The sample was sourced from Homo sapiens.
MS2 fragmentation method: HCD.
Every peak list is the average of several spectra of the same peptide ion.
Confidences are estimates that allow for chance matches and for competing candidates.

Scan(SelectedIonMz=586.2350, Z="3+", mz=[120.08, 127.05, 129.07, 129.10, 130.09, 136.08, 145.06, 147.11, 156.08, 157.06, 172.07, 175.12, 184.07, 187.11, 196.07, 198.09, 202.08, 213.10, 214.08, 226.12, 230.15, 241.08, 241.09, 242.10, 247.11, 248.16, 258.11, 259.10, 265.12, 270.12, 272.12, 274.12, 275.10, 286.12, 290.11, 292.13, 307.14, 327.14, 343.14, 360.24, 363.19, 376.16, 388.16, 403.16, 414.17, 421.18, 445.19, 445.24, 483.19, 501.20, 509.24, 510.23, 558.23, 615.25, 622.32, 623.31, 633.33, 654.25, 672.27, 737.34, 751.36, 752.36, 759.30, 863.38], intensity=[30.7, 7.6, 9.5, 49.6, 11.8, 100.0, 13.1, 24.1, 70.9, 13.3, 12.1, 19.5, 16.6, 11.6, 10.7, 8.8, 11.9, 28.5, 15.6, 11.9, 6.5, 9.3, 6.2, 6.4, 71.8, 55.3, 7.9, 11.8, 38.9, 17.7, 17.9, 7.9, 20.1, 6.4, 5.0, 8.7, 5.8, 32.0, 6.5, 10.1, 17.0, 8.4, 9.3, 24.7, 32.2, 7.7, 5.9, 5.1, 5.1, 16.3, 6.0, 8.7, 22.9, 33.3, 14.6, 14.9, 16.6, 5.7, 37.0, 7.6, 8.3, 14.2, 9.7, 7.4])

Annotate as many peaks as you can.
y1 156.08, y2 213.10, y3 270.12, y4 327.14, y5 414.17, y6 501.20, y7 558.23, y8 615.25, y9 672.27, y10 759.30, b3 172.07, b4 259.10, y6-H2O 483.19, y6-H2O²⁺ 242.10, y9-H2O 654.25, b4-H2O 241.09, b5-H2O 388.16, b6-H2O 445.19, internal-GS-H2O 127.05, internal-GS 145.06, internal-GGS-H2O 184.07, internal-GGS 202.08, internal-GSF-H2O 274.12, internal-GSF 292.13, immonium F 120.08, immonium Y 136.08

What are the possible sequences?
GGGSFGGGYGGGSSGGGSSGGGH
Estimated probability: 0.99

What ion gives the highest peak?
The m/z 136.08 peak is immonium Y, meaning the immonium ion of tyrosine.

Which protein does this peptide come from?
Keratin, type I cytoskeletal 10 (KRT10, P13645), residues 465 to 487.

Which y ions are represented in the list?
y1, y2, y3, y4, y5, y6, y7, y8, y9 and y10.

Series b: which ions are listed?
b3 and b4.